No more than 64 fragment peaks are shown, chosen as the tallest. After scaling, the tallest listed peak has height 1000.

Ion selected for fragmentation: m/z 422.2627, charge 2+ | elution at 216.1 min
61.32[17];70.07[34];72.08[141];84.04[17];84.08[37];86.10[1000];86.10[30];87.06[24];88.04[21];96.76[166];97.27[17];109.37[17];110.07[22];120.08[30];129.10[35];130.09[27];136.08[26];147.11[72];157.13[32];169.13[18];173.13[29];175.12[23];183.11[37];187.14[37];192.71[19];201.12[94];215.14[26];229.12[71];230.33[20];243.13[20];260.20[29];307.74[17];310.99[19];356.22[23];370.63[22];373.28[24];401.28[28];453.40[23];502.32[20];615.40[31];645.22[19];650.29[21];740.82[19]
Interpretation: IDIELLK [fair]; alternatively LDLELLK [speculative]
The I/L forms fit the peaks equally well.
Ion assignments (top candidate): y1+ at 147.11; y2+ at 260.20; y3+ at 373.28; y4+ at 502.32; y5+ at 615.40; b2+ at 229.12; y1-H2O+ at 129.10; y1-NH3+ at 130.09; a2+ at 201.12; internal-IE-CO at 215.14; internal-IE at 243.13; internal-IEL at 356.22; imm(E-H2O) at 84.04; imm(K-NH3) at 84.08; imm(L/I) at 86.10; imm(D) at 88.04

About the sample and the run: Derived from Trichoplax sp. H2. The sample: material: whole animals. The protease here was trypsin. Mass spectrometer: Q Exactive. Fragmentation method: HCD.